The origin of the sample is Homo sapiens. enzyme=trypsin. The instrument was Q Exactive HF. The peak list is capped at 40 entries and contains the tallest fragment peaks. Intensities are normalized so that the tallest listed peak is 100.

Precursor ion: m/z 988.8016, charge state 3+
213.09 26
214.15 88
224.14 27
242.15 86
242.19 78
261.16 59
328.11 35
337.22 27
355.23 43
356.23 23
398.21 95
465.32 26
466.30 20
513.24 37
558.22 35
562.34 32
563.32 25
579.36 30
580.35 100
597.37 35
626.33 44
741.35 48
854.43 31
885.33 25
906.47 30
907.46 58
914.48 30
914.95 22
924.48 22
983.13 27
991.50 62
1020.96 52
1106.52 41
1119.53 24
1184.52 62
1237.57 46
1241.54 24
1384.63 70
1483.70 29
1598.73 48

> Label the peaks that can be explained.
m/z 261.16: y2
m/z 398.21: y3
m/z 513.24: y4
m/z 626.33: y5
m/z 741.35: y6
m/z 854.43: y7
m/z 991.50: y8
m/z 1106.52: y9
m/z 1237.57: y10
m/z 1384.63: y11
m/z 1483.70: y12
m/z 1598.73: y13
m/z 1020.96: y17++
m/z 1184.52: y20++
m/z 1241.54: y21++
m/z 242.15: b2
m/z 355.23: b3
m/z 597.37: b5
m/z 924.48: b8
m/z 224.14: b2-H2O
m/z 337.22: b3-H2O
m/z 465.32: b4-H2O
m/z 466.30: b4-NH3
m/z 579.36: b5-H2O
m/z 580.35: b5-NH3
m/z 906.47: b8-H2O
m/z 907.46: b8-NH3
m/z 1119.53: b10-NH3
m/z 214.15: a2
m/z 983.13: precursor-NH3+++
m/z 213.09: int. PD
m/z 242.19: int. LK
m/z 328.11: int. PDD
m/z 356.23: int. LKN
m/z 558.22: int. PDMVD

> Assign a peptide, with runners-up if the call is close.
QILKNPDDPDMVDVFMDHLDIDHNK
Assignment confidence: very high

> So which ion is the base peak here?
For m/z 580.35, the assignment is b5-NH3: the first 5 residues (QILKN), charge 1+ after loss of ammonia.

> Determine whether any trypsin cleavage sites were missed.
After K4; 1 in total.

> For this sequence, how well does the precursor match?
Theory gives m/z 988.8004; the error is then +1.2 ppm.

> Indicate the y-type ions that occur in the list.
y2, y3, y4, y5, y6, y7, y8, y9, y10, y11, y12, y13, y17, y20 and y21.